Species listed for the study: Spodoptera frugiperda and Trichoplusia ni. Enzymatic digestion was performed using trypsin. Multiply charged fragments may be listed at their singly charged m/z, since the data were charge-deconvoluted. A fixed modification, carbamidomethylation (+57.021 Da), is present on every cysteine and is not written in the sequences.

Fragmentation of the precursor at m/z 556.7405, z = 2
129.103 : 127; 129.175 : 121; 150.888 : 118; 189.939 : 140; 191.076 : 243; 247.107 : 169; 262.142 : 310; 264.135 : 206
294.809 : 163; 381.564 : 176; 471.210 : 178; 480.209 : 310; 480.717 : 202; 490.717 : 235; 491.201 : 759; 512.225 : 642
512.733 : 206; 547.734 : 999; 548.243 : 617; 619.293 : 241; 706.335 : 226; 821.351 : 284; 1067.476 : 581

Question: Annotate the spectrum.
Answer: 262.142 -> y2 +DK, 619.293 -> y5 +EVE, 706.335 -> y6 +S, 821.351 -> y7 +D, 129.103 -> y1-H2O, 264.135 -> a2, 547.734 -> p-H2O^2+

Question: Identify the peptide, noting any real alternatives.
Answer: QYDSEVEDK [confident, 99%]

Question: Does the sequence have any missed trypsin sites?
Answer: None present.

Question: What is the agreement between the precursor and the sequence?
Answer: Referenced to the computed m/z of 556.7408, the error is -0.5 ppm.

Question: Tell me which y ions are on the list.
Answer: y2, y5, y6 and y7.

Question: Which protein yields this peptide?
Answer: Procathepsin L (LOC118276442, A0A2H1VVV9, Spodoptera frugiperda), residues 37 to 45; number of other genes with the same peptide: 2.